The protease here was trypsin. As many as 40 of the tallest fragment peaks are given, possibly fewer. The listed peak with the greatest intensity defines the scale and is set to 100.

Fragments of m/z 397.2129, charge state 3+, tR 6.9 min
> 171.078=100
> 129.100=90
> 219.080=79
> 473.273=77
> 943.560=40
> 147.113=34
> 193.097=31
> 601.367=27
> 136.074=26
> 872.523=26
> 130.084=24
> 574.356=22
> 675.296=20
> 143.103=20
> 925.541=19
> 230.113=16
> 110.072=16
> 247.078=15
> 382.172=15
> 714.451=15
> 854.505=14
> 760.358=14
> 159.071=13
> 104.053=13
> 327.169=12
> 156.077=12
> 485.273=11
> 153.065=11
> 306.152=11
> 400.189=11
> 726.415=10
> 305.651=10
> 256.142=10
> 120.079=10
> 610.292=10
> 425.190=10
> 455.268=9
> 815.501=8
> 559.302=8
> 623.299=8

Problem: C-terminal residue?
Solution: Residue: lysine (K).

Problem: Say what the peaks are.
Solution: 104.053 = immonium M, 130.084 = y1-NH3, 147.113 = y1, 219.080 = a2, 230.113 = internal-AGT, 247.078 = b2, 327.169 = internal-PSAA, 455.268 = y5-H2O, 473.273 = y5, 601.367 = y6, 714.451 = y7, 815.501 = y8, 854.505 = y9-H2O, 872.523 = y9, 925.541 = y10-H2O, 943.560 = y10

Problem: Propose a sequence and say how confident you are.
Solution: DMAGTLKPSAAK
Probability: 99%

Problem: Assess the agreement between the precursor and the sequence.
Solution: m/z (calc) = 397.2130; error = -0.3 ppm.